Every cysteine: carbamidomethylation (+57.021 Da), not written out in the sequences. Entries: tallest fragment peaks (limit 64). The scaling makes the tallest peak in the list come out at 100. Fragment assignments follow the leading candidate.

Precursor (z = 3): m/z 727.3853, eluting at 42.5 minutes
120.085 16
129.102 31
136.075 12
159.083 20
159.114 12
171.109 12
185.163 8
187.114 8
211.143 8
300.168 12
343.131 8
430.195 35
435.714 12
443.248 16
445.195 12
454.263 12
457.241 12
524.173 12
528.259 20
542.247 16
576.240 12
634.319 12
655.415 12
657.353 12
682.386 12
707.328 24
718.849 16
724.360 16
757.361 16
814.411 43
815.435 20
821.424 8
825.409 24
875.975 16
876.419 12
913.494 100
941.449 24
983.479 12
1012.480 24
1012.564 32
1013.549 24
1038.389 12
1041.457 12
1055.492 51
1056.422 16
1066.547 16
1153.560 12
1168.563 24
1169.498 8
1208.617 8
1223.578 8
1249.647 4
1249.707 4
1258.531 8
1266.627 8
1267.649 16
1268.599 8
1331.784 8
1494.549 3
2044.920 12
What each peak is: y1-H2O = 129.102, y3^2 = 159.114, b4 = 430.195, b8^2 = 435.714, b10^2 = 528.259, b12^2 = 634.319, y7 = 814.411, y16^2 = 875.975, y8 = 913.494, b9 = 941.449, y9 = 1012.564, b10 = 1055.492, b11 = 1168.563, b12-H2O = 1249.647, b12 = 1267.649
Putative IDs: {"DAKDPETLANLVVCSLHLGK": 0.90}
Mods: only the fixed ones
Mass error: +1.5 ppm
Explained intensity: 43%
Cleavages seen: 8 of 19
Order taken from the database: D1-D4, P5-L8, C14-H17, L18-K20

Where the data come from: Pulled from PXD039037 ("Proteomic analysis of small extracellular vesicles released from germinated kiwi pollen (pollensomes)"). The sample was obtained from Actinidia chinensis. Experimental condition: material: extracellular vesicles from pollen; treatment: germinated pollen; medium: germination medium (10% sucrose, boric acid, calcium nitrate). Enzyme: trypsin. MS/MS acquired on TripleTOF 6600.